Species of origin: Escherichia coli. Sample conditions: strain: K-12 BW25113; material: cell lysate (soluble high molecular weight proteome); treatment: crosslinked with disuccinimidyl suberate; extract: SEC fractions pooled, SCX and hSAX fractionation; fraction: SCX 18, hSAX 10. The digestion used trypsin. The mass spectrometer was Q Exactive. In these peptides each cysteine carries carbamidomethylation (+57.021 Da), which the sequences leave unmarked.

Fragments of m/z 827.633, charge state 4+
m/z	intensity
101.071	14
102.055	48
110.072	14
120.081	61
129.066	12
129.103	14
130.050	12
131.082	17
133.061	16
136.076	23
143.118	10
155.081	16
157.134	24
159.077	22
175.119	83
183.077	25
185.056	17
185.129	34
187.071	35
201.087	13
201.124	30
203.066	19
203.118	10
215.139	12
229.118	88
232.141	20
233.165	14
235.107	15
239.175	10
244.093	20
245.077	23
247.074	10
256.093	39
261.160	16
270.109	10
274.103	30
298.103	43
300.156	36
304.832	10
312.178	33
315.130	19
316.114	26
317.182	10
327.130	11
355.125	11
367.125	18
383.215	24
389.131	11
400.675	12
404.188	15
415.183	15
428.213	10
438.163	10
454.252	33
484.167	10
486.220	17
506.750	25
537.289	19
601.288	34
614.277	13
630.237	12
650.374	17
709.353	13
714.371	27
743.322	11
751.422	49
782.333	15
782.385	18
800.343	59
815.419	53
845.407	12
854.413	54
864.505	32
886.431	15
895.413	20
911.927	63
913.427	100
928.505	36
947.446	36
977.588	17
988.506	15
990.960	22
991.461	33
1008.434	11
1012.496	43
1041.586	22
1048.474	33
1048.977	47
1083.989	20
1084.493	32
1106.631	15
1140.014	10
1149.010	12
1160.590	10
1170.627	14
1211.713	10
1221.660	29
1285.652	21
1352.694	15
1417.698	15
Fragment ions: 175.119: y1; 312.178: y2; 383.215: y3; 454.252: y4; 601.288: y5; 714.371: y6; 815.419: y7; 928.505: y8; 1041.586: y9; 1170.627: y10; 1285.652: y11; 782.385: y13++; 854.413: y15++; 911.927: y16++; 947.446: y17++; 990.960: y18++; 1048.474: y19++; 1083.989: y20++; 185.129: b2; 300.156: b3; 428.213: b4; 614.277: b6; 743.322: b7; 800.343: b8; 913.427: b9; 1012.496: b10; 537.289: y5-CH4SO; 650.374: y6-CH4SO; 751.422: y7-CH4SO; 864.505: y8-CH4SO; 977.588: y9-CH4SO; 1106.631: y10-CH4SO; 1221.660: y11-CH4SO; 1352.694: y12-CH4SO; 845.407: y15-H2O++; 782.333: b8-H2O; 895.413: b9-H2O; 157.134: a2; 131.082: int SA-CO; 159.077: int SA; 183.077: int EA-H2O; 185.056: int DS-H2O; 187.071: int AD; 201.087: int EA; 201.124: int VE-CO; 203.066: int DS; 215.139: int LT; 229.118: int VE; 235.107: int SF; 244.093: int DQ; 245.077: int DE; 247.074: int MD; 256.093: int ADS-H2O; 274.103: int ADS; 298.103: int GEE-H2O; 315.130: int ADQ; 316.114: int GEE; 389.131: int DSAD; 415.183: int VEAD; 101.071: imm(Q); 102.055: imm(E); 110.072: imm(H); 120.081: imm(F); 991.461: y18++ isotope; 1048.977: y19++ isotope; 1084.493: y20++ isotope
Match: IADQGEEGIVEADSADGSFMDELLTLM[Oxidation]AAHR, almost certain
Molecular formula: C138H219N37O53S2 | Theoretical neutral mass: 3306.5020 Da | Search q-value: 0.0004 | From protein: Catalase HPII (katE, P21179) | Protein's organism: Escherichia coli | Precursor neutral mass: 3306.503 Da